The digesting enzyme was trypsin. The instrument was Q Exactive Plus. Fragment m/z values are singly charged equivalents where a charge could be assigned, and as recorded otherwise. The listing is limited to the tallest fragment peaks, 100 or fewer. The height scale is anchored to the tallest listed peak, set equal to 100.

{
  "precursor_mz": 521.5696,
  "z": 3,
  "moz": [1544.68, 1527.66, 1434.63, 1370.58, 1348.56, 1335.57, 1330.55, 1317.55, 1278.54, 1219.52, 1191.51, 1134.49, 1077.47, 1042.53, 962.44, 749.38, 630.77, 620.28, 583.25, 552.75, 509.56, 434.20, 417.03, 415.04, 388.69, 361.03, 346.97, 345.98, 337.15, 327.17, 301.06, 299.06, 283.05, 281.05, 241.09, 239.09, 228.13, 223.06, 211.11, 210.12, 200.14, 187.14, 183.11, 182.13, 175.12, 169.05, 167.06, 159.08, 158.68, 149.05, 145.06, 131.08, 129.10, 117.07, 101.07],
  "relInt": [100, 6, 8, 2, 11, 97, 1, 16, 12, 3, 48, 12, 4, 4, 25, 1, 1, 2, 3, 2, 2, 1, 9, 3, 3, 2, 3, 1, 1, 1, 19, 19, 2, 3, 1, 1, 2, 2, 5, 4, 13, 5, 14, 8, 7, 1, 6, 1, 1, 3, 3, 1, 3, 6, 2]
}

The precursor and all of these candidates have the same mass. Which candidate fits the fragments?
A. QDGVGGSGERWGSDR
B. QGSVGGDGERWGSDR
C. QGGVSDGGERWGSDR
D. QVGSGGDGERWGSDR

Candidate D: QVGSGGDGERWGSDR. How many b and y ions match? 6 for A, 9 for B, 7 for C and 12 for D.

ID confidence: almost certain, 99%
Fragment assignments:
* 175.12 = y1
* 434.20 = y4
* 620.28 = y5
* 388.69 = y6++
* 962.44 = y8
* 1077.47 = y9
* 1134.49 = y10
* 1191.51 = y11
* 1278.54 = y12
* 1335.57 = y13
* 1434.63 = y14
* 228.13 = b2
* 630.77 = y12-H2O++
* 1317.55 = y13-H2O
* 210.12 = b2-H2O
* 211.11 = b2-NH3
* 583.25 = b7-H2O
* 1370.58 = b14-H2O
* 101.07 = a1
* 200.14 = a2
* 117.07 = int. GS-CO
* 145.06 = int. GS